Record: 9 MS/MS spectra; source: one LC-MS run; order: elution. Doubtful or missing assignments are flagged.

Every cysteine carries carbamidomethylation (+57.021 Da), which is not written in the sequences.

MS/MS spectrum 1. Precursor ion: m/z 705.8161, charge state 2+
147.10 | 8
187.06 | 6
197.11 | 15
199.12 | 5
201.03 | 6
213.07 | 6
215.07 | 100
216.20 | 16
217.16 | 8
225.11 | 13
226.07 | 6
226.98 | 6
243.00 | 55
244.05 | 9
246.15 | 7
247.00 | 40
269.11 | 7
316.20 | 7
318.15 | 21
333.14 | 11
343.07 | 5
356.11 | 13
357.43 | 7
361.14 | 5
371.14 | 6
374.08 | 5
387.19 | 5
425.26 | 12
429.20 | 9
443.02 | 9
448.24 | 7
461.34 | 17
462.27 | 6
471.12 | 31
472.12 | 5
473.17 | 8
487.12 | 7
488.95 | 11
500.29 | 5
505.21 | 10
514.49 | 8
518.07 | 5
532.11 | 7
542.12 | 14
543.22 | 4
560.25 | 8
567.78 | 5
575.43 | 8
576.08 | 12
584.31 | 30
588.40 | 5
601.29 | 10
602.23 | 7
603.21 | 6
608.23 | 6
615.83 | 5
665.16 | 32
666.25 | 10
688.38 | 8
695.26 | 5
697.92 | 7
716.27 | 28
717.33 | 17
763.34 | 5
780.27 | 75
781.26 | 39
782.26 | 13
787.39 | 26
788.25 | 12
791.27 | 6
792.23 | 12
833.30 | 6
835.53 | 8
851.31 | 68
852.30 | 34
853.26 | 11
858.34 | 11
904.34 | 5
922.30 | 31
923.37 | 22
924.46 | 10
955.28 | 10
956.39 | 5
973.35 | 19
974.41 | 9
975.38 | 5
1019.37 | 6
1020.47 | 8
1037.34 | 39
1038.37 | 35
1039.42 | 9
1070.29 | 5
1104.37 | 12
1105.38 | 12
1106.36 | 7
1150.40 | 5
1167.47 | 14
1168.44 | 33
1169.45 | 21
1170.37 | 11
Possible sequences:
* EIMDAAN[+0.9840]GM[+15.9949]GASVK (0.98)
Theoretical neutral mass: 1409.6167 Da
Precursor mass error: +0.7 ppm
Source protein: Small ribosomal subunit protein uS7 (rpsG, D6GR11)
Protein positions: 123-136
Order not shown by the fragments: E1-I2, M9-A11
What each peak is:
| m/z | ion |
|---|---|
| 147.10 | y1 |
| 215.07 | a2 |
| 225.11 | b2-H2O |
| 243.00 | b2 |
| 246.15 | y2 |
| 316.20 | y3-NH3 |
| 333.14 | y3 |
| 356.11 | b3-H2O |
| 374.08 | b3 |
| 387.19 | y4-NH3 |
| 471.12 | b4-H2O |
| 532.11 | a5 |
| 542.12 | b5-H2O |
| 543.22 | b5-H2O isotope |
| 560.25 | b5 |
| 608.23 | y6 |
| 665.16 | y7 |
| 666.25 | y7 isotope |
| 780.27 | y8 |
| 781.26 | y8 isotope |
| 833.30 | y9-H2O |
| 851.31 | y9 |
| 852.30 | y9 isotope |
| 904.34 | y10-H2O |
| 922.30 | y10 |
| 923.37 | y10 isotope |
| 1019.37 | y11-H2O |
| 1037.34 | y11 |
| 1150.40 | y12-H2O |
| 1168.44 | y12 |
| 1169.45 | y12 isotope |

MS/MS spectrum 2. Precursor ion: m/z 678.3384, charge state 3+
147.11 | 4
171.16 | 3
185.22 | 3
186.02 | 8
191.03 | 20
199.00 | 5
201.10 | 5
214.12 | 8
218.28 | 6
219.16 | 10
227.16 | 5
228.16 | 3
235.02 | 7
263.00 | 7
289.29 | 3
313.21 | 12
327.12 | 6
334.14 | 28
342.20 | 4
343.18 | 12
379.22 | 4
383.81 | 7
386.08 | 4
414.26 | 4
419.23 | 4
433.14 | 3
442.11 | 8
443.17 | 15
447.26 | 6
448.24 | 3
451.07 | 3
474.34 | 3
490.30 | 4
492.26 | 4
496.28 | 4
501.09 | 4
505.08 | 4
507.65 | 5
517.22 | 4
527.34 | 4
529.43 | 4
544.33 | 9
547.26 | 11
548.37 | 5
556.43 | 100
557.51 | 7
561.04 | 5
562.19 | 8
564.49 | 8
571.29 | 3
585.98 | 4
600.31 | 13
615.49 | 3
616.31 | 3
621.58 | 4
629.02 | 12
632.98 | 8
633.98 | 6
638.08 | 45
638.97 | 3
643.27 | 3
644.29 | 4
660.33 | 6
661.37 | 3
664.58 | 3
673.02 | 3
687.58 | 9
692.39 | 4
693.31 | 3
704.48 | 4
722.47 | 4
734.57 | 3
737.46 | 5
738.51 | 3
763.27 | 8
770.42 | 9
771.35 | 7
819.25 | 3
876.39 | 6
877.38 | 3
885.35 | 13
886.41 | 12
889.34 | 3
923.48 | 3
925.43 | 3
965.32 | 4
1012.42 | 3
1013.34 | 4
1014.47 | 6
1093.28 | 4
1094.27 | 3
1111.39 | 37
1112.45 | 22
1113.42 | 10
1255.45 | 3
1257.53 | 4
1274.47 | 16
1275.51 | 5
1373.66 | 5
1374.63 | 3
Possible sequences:
* AFDLNVVYPEN[+0.9840]HAATTAAK (0.70)
What each peak is:
| m/z | ion |
|---|---|
| 147.11 | y1 |
| 191.03 | a2 |
| 219.16 | b2 |
| 334.14 | b3 |
| 443.17 | y9++ |
| 447.26 | b4 |
| 507.65 | y10++ |
| 544.33 | y6-H2O or b5-NH3 |
| 547.26 | y11-H2O++ |
| 556.43 | y11++ |
| 561.04 | b5 |
| 562.19 | y6 |
| 629.02 | y12-H2O++ or y12-NH3++ |
| 638.08 | y12++ |
| 643.27 | b6-NH3 |
| 660.33 | b6 |
| 661.37 | b6 isotope |
| 687.58 | y13++ |
| 770.42 | y8 |
| 885.35 | y9 |
| 1014.47 | y10 |
| 1111.39 | y11 |
| 1112.45 | y11 isotope |
| 1274.47 | y12 |
| 1275.51 | y12 isotope |
| 1373.66 | y13 |
| 1374.63 | y13 isotope |

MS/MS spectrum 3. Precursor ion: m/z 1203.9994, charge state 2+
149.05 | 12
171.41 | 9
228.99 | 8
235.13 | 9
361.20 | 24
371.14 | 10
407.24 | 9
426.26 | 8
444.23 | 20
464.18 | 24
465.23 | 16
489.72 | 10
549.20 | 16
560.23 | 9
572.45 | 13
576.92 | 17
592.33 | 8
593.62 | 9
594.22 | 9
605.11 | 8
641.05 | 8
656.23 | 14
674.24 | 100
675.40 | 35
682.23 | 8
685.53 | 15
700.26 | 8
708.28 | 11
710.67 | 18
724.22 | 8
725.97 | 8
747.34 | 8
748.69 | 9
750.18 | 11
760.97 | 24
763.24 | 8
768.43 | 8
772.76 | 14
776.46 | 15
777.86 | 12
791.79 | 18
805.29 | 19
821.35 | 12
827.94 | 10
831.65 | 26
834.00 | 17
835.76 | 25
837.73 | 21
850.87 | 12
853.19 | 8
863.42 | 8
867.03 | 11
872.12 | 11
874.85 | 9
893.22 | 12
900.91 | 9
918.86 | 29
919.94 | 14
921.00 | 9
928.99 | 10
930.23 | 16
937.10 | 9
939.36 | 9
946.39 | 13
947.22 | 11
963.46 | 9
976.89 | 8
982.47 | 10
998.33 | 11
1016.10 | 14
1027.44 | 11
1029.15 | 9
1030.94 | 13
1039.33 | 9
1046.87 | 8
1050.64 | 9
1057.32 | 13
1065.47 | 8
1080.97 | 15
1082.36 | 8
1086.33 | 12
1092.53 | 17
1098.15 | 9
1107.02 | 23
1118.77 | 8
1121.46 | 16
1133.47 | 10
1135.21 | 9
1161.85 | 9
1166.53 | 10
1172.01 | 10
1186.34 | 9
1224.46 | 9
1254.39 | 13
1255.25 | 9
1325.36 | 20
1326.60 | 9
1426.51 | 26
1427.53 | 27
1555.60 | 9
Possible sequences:
* SDGTTDFQETAGDYNMPIDDSK (0.99)
Theoretical neutral mass: 2405.9805 Da
Precursor mass error: +1.5 ppm
Source protein: ABC transporter, substrate-binding protein, family 5 (HMPREF0389_00804, D6GQ29)
Protein positions: 347-368
Order not shown by the fragments: S1-T4, T5-F7, T10-A11, G12-N15, P17-I18, D19-K22
What each peak is:
| m/z | ion |
|---|---|
| 361.20 | b4 |
| 464.18 | y4 |
| 549.20 | a6 |
| 576.92 | b6 or y5 |
| 656.23 | y6-H2O |
| 674.24 | y6 |
| 675.40 | y6 isotope |
| 724.22 | b7 |
| 805.29 | y7 |
| 1254.39 | y11 |
| 1255.25 | y11 isotope |
| 1325.36 | b13 or y12 |
| 1426.51 | y13 |
| 1427.53 | y13 isotope |
| 1555.60 | y14 |

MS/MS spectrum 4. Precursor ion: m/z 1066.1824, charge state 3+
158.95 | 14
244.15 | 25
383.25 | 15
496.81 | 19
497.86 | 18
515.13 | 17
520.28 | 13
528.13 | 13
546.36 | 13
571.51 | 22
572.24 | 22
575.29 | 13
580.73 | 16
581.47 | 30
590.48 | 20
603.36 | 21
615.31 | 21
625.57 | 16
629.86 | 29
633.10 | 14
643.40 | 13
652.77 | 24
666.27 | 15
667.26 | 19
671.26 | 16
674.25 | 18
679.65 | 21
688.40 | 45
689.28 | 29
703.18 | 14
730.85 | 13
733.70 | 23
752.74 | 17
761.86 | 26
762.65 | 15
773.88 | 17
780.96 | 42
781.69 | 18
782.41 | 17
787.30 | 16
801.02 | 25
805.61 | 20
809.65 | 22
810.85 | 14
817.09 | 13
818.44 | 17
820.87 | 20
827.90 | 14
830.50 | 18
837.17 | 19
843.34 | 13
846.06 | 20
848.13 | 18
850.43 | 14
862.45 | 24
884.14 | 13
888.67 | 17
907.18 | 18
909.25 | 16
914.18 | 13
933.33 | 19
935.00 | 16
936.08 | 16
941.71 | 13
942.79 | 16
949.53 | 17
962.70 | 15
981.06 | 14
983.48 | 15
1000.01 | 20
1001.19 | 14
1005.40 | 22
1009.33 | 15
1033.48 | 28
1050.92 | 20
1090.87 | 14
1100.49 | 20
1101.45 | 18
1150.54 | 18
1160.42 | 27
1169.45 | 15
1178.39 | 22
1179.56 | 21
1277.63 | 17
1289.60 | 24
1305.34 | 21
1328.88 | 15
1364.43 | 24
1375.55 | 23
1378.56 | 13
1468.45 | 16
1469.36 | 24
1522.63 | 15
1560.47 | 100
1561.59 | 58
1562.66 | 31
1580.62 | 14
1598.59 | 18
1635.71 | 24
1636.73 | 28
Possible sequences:
* KGGTMASSNVGGLSGAFIPVSEDEGMIAAAENK with an M+1 precursor (0.90)
Theoretical neutral mass: 3194.5224 Da
Source protein: UPF0210 protein HMPREF0389_00397 (HMPREF0389_00397, D6GS41)
Protein positions: 315-347
Order not shown by the fragments: K1-S7, S8-V10, G11-L13, S14-G15, P19-V20, S21-D23, E24-K33
What each peak is:
| m/z | ion |
|---|---|
| 528.13 | b6-H2O |
| 580.73 | b13++ |
| 633.10 | b7 |
| 652.77 | b15++ |
| 688.40 | b16++ |
| 703.18 | b8-NH3 |
| 761.86 | b17++ |
| 780.96 | y15++ |
| 818.44 | b18++ |
| 933.33 | b10 |
| 1033.48 | y10 |
| 1160.42 | b13 |
| 1364.43 | y13 |
| 1375.55 | b16 |
| 1522.63 | b17 |
| 1560.47 | y15 |
| 1561.59 | y15 isotope |
| 1635.71 | b18 |
| 1636.73 | b18 isotope |

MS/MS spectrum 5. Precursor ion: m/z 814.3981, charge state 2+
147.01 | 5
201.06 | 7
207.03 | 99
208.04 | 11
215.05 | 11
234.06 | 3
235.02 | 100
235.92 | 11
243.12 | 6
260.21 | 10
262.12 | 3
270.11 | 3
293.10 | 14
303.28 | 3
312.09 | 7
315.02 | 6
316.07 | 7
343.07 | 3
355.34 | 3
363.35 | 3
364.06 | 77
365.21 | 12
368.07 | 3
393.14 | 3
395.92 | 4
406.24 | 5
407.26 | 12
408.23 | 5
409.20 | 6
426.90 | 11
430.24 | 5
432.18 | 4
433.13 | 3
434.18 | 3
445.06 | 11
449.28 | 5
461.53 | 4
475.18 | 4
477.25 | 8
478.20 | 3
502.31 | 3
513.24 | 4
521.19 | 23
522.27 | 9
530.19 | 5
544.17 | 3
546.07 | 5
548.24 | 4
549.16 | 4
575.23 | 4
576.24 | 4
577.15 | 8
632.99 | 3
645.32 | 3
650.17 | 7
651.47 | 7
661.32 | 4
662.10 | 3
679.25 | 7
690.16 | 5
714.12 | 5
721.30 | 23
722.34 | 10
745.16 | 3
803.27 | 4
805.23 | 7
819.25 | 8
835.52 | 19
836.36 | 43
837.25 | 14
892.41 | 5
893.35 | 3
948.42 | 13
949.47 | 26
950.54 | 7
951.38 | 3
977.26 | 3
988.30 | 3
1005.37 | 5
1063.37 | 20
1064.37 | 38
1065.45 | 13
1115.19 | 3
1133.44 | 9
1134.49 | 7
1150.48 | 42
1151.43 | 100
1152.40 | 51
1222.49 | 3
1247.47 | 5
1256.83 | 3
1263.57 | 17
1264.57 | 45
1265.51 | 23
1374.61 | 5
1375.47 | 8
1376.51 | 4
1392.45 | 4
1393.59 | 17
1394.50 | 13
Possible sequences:
* AYELSDIN[+0.9840]AENFIK (0.60)
* AYELSDINAEN[+0.9840]FIK (0.35)
Localization is not certain.
Source protein: Copper amine oxidase domain protein (HMPREF0389_01225, D6GSY8)
Protein positions: 558-571
What each peak is (first sequence):
| m/z | ion |
|---|---|
| 147.01 | y1 |
| 207.03 | a2 |
| 235.02 | b2 |
| 243.12 | y2-NH3 |
| 260.21 | y2 |
| 364.06 | b3 |
| 365.21 | b3 isotope |
| 407.26 | y3 |
| 475.18 | y8++ |
| 477.25 | b4 |
| 478.20 | b4 isotope |
| 521.19 | y4 |
| 522.27 | y4 isotope |
| 650.17 | y5 |
| 661.32 | b6-H2O |
| 679.25 | b6 |
| 721.30 | y6 |
| 722.34 | y6 isotope |
| 819.25 | y7-NH3 |
| 836.36 | y7 |
| 837.25 | y7 isotope |
| 949.47 | y8 |
| 950.54 | y8 isotope |
| 1064.37 | y9 |
| 1065.45 | y9 isotope |
| 1133.44 | y10-H2O |
| 1151.43 | y10 |
| 1152.40 | y10 isotope |
| 1247.47 | y11-NH3 |
| 1264.57 | y11 |
| 1265.51 | y11 isotope |
| 1393.59 | y12 |
| 1394.50 | y12 isotope |

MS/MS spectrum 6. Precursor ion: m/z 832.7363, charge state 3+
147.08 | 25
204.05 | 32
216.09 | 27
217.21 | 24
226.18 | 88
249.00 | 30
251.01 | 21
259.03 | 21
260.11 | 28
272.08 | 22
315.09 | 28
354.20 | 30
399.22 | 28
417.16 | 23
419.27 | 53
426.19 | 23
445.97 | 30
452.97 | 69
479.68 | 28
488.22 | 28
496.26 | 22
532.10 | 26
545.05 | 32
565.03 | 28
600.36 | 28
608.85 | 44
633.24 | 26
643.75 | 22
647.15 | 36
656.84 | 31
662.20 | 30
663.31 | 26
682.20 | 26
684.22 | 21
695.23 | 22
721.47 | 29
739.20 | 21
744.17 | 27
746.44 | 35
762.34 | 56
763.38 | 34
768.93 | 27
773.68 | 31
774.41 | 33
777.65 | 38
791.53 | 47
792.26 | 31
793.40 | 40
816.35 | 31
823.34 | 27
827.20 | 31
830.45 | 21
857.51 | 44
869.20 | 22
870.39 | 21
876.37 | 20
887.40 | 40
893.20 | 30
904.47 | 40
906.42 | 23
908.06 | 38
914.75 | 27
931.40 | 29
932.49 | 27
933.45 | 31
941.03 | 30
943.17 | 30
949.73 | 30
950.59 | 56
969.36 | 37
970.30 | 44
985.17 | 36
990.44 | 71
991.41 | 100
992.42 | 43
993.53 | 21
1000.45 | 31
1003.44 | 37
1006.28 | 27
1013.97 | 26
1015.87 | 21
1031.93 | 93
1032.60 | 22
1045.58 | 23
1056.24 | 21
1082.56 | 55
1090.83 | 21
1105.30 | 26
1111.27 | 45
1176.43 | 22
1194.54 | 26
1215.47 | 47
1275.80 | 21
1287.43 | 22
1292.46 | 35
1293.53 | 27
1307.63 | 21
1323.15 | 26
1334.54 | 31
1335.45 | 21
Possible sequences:
* QNDSAQFLAEVDSSQIETISQGK with an M+1 precursor (0.98)
Theoretical neutral mass: 2494.1823 Da
Source protein: Haloacid dehalogenase-like hydrolase (HMPREF0389_01588, D6GTZ8)
Protein positions: 251-273
Order not shown by the fragments: Q1-A5, Q6-F7, A9-V11, D12-S13, Q15-I16, T18-I19
What each peak is:
| m/z | ion |
|---|---|
| 147.08 | y1 |
| 204.05 | y2 |
| 419.27 | y4 |
| 488.22 | a5 or b9++ |
| 633.24 | y6 |
| 647.15 | y12++ |
| 762.34 | y7 |
| 763.38 | y7 isotope |
| 791.53 | b7 |
| 904.47 | b8 |
| 990.44 | y18++ |
| 1003.44 | y9 |
| 1082.56 | b20++ |
| 1090.83 | y10 |

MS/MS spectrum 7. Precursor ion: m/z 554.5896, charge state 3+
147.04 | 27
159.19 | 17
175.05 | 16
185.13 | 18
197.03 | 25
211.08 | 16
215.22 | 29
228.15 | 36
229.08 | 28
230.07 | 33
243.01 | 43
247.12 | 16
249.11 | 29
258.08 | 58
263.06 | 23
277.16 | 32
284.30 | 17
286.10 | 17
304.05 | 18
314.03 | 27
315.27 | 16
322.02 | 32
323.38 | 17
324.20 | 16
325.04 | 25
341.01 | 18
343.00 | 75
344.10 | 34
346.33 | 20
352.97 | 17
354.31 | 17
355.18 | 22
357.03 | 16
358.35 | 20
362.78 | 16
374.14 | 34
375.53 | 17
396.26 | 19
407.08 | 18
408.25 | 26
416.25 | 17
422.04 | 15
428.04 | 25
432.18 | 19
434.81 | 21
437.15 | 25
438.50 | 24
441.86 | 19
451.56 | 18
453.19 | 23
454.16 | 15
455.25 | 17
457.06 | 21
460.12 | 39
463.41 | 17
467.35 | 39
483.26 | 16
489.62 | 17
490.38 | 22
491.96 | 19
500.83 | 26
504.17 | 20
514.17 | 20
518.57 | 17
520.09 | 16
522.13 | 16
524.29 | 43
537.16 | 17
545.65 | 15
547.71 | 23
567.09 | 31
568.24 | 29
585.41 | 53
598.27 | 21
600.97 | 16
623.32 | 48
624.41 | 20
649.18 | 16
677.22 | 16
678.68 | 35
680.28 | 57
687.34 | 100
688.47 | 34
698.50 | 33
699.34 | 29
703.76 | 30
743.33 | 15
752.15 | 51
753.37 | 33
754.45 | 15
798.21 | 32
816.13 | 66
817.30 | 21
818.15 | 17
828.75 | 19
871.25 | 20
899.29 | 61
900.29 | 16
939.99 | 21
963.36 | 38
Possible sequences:
* EIIDNIFEYSDM[+15.9949]R with an M+1 precursor (0.99)
Theoretical neutral mass: 1659.7450 Da
Source protein: CBS domain protein (HMPREF0389_00579, D6GSM1)
Protein positions: 185-197
Order not shown by the fragments: E1-I2, I3-N5, F7-E8
What each peak is:
| m/z | ion |
|---|---|
| 175.05 | y1 |
| 215.22 | a2 |
| 243.01 | b2 |
| 322.02 | y2 |
| 437.15 | y3 |
| 524.29 | y4 |
| 585.41 | b5 |
| 687.34 | y5 |
| 688.47 | y5 isotope |
| 698.50 | b6 |
| 963.36 | y7 |

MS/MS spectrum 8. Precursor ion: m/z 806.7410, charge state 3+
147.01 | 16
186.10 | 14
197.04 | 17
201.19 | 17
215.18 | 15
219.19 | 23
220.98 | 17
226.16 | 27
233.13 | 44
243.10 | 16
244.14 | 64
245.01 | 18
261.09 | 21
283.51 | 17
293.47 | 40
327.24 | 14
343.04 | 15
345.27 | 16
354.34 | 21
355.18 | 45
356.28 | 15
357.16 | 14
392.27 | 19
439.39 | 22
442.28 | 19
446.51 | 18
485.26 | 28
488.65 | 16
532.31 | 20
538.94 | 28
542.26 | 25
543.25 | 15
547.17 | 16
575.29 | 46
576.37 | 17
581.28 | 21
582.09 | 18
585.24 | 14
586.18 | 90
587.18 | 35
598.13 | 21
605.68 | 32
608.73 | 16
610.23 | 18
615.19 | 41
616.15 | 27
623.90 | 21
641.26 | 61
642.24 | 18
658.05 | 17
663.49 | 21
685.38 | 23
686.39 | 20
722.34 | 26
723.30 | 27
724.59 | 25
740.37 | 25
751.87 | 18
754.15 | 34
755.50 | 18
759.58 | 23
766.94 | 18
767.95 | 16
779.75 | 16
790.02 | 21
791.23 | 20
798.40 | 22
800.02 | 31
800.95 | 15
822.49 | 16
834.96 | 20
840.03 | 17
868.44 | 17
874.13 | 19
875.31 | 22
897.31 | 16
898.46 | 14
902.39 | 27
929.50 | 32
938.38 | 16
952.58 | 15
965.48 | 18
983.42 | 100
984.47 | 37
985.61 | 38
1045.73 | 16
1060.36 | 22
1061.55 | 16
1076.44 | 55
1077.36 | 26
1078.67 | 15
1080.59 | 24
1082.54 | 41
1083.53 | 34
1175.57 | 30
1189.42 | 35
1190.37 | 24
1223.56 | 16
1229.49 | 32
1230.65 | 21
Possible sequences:
* M[+15.9949]IPQEPGAGYEFVN[+0.9840]NIVGGAIPK (0.85)
* M[+15.9949]IPQEPGAGYEFVNN[+0.9840]IVGGAIPK (0.10)
Localization is not certain.
Theoretical neutral mass: 2417.1937 Da
Precursor mass error: +3.1 ppm
Source protein: Elongation factor G (fusA, D6GR12)
Protein positions: 511-533
Order not shown by the fragments: M1-I2, P3-E5, P6-A8, N15-I16, G19-A20
What each peak is (first sequence):
| m/z | ion |
|---|---|
| 147.01 | y1 |
| 233.13 | a2 |
| 243.10 | y5++ or b2-H2O |
| 244.14 | y2 |
| 261.09 | b2 |
| 357.16 | y3 |
| 485.26 | y5 |
| 542.26 | y6 |
| 586.18 | b11-H2O++ |
| 598.13 | b5-NH3 |
| 615.19 | b5 |
| 641.26 | y7 |
| 642.24 | y7 isotope |
| 766.94 | b14-H2O++ |
| 790.02 | y15++ |
| 868.44 | y9 |
| 897.31 | b9 |
| 902.39 | y18++ |
| 965.48 | y10-H2O |
| 983.42 | y10 |
| 984.47 | y10 isotope |
| 1060.36 | b10 |
| 1061.55 | b10 isotope |
| 1082.54 | y11 |
| 1083.53 | y11 isotope |
| 1189.42 | b11 |
| 1190.37 | b11 isotope |
| 1229.49 | y12 |
| 1230.65 | y12 isotope |

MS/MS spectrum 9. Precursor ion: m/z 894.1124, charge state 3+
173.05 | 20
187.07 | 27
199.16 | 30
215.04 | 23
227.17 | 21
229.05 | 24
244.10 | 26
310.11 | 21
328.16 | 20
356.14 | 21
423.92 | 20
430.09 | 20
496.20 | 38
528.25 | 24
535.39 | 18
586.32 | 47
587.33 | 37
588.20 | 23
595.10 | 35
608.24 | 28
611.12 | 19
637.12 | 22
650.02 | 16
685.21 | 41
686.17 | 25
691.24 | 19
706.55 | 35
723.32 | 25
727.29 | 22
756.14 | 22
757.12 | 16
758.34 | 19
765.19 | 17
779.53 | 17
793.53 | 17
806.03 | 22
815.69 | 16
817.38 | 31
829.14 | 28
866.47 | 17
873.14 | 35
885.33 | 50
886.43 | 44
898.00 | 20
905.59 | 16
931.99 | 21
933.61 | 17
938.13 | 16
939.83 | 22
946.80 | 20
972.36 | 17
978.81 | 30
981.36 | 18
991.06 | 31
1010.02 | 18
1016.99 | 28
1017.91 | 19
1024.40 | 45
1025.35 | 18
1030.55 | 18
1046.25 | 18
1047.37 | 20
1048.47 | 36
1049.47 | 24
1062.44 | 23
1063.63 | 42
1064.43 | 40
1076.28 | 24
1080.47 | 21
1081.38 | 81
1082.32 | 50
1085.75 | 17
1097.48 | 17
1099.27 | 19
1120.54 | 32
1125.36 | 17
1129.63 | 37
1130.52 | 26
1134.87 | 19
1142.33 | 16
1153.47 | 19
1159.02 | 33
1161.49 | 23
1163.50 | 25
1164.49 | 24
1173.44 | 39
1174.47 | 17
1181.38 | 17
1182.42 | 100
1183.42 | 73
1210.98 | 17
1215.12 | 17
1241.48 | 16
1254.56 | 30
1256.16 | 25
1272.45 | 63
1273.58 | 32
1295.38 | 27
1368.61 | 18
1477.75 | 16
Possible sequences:
* LIEGSISDNDEVLITGN[+0.9840]GENLSYVK (0.95)
Theoretical neutral mass: 2679.3127 Da
Precursor mass error: +1.0 ppm
Source protein: Chaperone protein ClpB (clpB, D6GPV1)
Protein positions: 835-859
Order not shown by the fragments: G4-S7, N9-E11, N17-E19, N20-L21, S22-K25
What each peak is:
| m/z | ion |
|---|---|
| 199.16 | a2 |
| 227.17 | b2 |
| 229.05 | y2-NH3 |
| 328.16 | a3 |
| 356.14 | b3 |
| 496.20 | y4 |
| 723.32 | y6 |
| 829.14 | b16++ |
| 933.61 | y17++ |
| 991.06 | y18++ |
| 1024.40 | y9 |
| 1025.35 | y9 isotope |
| 1081.38 | y10 |
| 1082.32 | y10 isotope |
| 1163.50 | y22++ |
| 1173.44 | b11 |
| 1174.47 | b11 isotope |
| 1182.42 | y11 |
| 1183.42 | y11 isotope |
| 1272.45 | b12 |
| 1273.58 | b12 isotope |

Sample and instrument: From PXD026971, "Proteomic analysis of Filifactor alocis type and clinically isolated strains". Organism(s): Filifactor alocis. Plate-grown cells (FAA, anaerobic, 3 days) suspended in PBS, digested with PreOmics iST kit; nano-LC C18 (EASY-Spray) 110 min gradient, Orbitrap Fusion DDA, HCD ion trap MS/MS; pooled reference sample for Progenesis label-free quantification. Proteolysis: trypsin. Instrument: Orbitrap Fusion; fragmentation: HCD. The fragment scans are low resolution (about ±0.5 m/z).